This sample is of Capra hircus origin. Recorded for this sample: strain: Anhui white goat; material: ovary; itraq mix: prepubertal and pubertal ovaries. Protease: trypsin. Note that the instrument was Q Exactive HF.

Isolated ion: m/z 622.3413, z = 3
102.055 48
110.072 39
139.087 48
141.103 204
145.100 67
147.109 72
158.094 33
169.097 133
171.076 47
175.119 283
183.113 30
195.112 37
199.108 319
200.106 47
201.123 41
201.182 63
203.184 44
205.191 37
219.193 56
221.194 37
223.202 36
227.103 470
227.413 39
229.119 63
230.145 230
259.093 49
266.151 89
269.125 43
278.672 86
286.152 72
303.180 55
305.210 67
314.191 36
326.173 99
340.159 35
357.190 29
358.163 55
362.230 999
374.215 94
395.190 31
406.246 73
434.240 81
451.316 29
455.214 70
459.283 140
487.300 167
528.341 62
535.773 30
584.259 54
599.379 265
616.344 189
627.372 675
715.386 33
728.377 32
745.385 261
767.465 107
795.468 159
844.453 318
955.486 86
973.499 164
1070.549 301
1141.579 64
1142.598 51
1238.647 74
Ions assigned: {"175.12": "y1 +R", "303.18": "y2 +Q", "374.22": "y3 +A", "487.30": "y4 +L", "616.34": "y5 +E", "745.39": "y6 +E", "844.45": "y7 +V", "973.50": "y8 +E", "1070.55": "y9 +P", "535.77": "y9^2", "1141.58": "y10 +A", "1238.65": "y11 +P", "362.23": "b1 +(+304.21)-G", "459.28": "b2 +P", "627.37": "b4 +PA", "795.47": "b6 +PA", "158.09": "y1-NH3", "286.15": "y2-NH3", "357.19": "y3-NH3", "955.49": "y8-H2O", "528.34": "a3", "599.38": "a4", "141.10": "int(PA-CO)", "169.10": "int(PA)", "195.11": "int(PP)", "199.11": "int(PE-CO)", "201.12": "int(EV-CO)", "227.10": "int(PE)", "229.12": "int(EV)", "259.09": "int(EE)", "266.15": "int(PPA)", "326.17": "int(PEV)", "358.16": "int(EVE)", "395.19": "int(PAPE)", "434.24": "int(PPAPA)", "455.21": "int(PEVE)", "584.26": "int(PEVEE)", "102.06": "imm. E"}
Peptide matches:
  (+304.21)-GPPAPAPEVEELAQR: confident
Modifications: an iTRAQ 8-plex tag on the N-terminus | Monoisotopic mass: 1863.9997 Da | Precursor mass error: +1.3 ppm | Bonds covered: 13 of 14 | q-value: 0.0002 | Protein: Nestin (NES, A0A452G757) | Neutral mass: 1864.002 Da | Residues the ladder does not order: P3-A4